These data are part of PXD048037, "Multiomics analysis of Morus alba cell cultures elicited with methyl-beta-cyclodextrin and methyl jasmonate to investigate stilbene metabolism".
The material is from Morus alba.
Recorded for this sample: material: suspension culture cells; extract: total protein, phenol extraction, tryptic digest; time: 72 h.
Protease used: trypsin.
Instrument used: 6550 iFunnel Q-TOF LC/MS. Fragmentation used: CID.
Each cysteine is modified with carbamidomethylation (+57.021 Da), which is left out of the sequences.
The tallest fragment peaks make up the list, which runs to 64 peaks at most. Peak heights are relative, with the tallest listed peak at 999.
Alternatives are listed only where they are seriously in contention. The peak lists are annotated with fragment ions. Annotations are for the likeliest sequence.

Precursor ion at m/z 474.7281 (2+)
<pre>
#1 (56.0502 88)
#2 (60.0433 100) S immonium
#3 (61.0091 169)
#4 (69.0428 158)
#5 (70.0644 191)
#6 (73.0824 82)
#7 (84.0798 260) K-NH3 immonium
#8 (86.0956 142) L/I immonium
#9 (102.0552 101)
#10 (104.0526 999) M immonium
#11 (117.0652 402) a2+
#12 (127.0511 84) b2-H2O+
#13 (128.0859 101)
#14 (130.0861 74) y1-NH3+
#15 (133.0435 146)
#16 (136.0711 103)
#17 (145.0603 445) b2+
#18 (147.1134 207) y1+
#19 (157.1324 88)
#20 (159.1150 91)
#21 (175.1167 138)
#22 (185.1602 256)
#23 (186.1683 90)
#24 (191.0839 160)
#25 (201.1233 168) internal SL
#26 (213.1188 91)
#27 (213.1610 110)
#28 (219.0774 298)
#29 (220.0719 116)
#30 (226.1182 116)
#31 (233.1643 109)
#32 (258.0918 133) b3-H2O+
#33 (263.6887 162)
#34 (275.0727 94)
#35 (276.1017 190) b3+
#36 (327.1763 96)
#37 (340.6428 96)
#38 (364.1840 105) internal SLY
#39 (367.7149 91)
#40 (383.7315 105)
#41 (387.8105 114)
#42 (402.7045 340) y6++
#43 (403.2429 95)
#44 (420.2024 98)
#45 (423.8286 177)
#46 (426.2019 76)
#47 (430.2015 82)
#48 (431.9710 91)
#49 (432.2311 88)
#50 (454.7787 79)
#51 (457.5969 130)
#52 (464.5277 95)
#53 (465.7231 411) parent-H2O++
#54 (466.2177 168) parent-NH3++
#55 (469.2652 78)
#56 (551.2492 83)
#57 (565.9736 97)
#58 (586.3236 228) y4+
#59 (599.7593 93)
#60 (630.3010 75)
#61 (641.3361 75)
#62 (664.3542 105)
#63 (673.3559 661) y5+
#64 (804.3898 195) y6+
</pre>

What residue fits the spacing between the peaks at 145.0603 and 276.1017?
The spacing of 131.0414 matches methionine (M), whose residue mass is 131.0405.

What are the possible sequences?
GSMSLYYK
ID confidence: strong, 95%
Alternatives: none in contention

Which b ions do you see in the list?
b2 and b3.

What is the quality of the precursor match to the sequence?
The error is -0.6 ppm relative to the theoretical m/z of 474.7284.

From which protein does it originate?
Epidermis-specific secreted glycoprotein EP1 (L484_018654, W9RZ25, Morus notabilis), residues 209 to 216 (shared; other genes: 1).

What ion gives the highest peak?
m/z 104.0526 corresponds to M immonium, i.e. the immonium ion of methionine.